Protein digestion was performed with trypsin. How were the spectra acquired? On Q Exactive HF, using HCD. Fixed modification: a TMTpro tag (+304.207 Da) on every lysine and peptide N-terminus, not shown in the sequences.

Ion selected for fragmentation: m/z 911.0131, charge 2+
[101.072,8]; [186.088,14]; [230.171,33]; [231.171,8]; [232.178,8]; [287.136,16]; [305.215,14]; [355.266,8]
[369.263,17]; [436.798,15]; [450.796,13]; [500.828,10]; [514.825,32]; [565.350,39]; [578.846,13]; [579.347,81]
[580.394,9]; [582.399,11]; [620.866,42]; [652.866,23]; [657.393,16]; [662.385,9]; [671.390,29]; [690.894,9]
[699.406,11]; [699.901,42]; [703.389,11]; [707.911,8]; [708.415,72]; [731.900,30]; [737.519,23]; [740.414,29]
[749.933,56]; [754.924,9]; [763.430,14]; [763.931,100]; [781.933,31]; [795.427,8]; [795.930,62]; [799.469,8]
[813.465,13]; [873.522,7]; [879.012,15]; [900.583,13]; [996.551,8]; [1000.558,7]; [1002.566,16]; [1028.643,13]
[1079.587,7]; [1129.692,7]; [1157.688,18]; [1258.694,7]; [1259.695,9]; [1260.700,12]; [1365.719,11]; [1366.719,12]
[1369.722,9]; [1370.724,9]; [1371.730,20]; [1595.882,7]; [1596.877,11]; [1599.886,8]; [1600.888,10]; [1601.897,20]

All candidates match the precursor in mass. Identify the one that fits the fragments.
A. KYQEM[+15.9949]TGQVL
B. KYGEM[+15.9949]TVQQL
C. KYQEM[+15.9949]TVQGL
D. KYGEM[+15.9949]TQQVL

A
Matched b and y ions per candidate: 9 for A, 2 for B, 6 for C and 5 for D.

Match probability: 0.99
Annotated peaks: 231.171: y2 +VL; 737.519: b1 +K; 900.583: b2 +Y; 1028.643: b3 +Q; 1157.688: b4 +E; 652.866: b5++ +M[+15.9949]; 703.389: b6++ +T; 731.900: b7++ +G; 795.930: b8++ +Q; 1129.692: a4; 879.012: precursor-CH4SO++; 101.072: Imm-Q; 305.215: intact tag